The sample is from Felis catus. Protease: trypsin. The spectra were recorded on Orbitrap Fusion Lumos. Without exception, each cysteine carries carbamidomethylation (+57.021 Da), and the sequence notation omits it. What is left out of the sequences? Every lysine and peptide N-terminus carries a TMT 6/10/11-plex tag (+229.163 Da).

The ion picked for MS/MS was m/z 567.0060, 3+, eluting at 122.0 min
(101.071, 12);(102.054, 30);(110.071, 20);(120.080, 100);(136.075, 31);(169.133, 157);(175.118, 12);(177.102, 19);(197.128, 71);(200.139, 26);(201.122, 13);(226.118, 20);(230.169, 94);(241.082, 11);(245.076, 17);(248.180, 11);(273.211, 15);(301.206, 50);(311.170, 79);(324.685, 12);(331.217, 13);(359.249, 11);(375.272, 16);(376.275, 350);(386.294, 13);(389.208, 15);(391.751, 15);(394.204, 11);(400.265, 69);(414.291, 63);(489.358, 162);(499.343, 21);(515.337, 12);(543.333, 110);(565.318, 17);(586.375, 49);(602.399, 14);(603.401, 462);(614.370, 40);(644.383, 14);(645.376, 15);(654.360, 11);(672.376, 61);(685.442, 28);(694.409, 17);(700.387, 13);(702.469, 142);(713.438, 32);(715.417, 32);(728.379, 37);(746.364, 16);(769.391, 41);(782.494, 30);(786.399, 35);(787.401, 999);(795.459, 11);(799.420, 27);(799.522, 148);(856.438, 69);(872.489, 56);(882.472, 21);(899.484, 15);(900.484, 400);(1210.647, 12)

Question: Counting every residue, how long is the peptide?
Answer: 11 residues long.

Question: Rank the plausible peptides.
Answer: ALEEDLPVNIK (confident)

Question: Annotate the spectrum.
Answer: E immonium = 102.054, int PV-CO = 169.133, int PV = 197.128, cleaved tag = 230.169, int ED = 245.076, a1 = 273.211, b1 = 301.206, int PVN = 311.170, y1-NH3 = 359.249, y1 = 376.275, a2 = 386.294, y5-NH3++ = 391.751, y5++ = 400.265, b2 = 414.291, y2 = 489.358, a3 = 515.337, b3 = 543.333, y3-NH3 = 586.375, y3 = 603.401, a4 = 644.383, b4-H2O = 654.360, b4 = 672.376, y4-NH3 = 685.442, y4 = 702.469, b5-H2O = 769.391, y5-NH3 = 782.494, b5 = 787.401, y5 = 799.522, a6 = 872.489, b6-H2O = 882.472, b6 = 900.484, b9 = 1210.647

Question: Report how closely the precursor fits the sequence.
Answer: Error in ppm: -0.4 (calculated m/z 567.0063).

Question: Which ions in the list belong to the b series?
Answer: b1, b2, b3, b4, b5, b6 and b9.

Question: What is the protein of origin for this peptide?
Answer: Peptidase M20 dimerisation domain-containing protein (CNDP1, A0ABI7X553), residues 193 to 203.

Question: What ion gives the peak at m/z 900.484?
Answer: The annotation at m/z 900.484 is b6, which stands for the first 6 residues (ALEEDL), charge 1+.